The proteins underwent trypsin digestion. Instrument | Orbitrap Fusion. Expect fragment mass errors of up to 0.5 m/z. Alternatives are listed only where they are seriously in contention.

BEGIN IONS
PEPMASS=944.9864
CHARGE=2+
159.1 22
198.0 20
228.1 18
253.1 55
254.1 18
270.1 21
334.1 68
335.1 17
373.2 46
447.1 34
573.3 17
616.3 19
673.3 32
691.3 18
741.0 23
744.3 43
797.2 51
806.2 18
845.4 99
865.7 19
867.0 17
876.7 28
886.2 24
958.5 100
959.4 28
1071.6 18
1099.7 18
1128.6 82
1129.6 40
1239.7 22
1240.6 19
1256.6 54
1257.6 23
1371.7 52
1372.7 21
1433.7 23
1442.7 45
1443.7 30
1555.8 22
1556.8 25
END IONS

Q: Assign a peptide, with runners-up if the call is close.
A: WM[Oxidation]IADQGIITAGGADVVR, probability 99%

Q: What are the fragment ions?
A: y10 at 958.5; y9 at 845.4; y12 at 1128.6; b2 at 334.1; y13 at 1256.6; y14 at 1371.7; y3 at 373.2; y15 at 1442.7; y8 at 744.3; y12 M+1 at 1129.6; b3 at 447.1; y7 at 673.3; y15 M+1 at 1443.7; y10 M+1 at 959.4; y16 M+1 at 1556.8; y13 M+1 at 1257.6; y13-NH3 at 1239.7; y16 at 1555.8; y14 M+1 at 1372.7; y6 at 616.3; y13-NH3 M+1 at 1240.6; y11 at 1071.6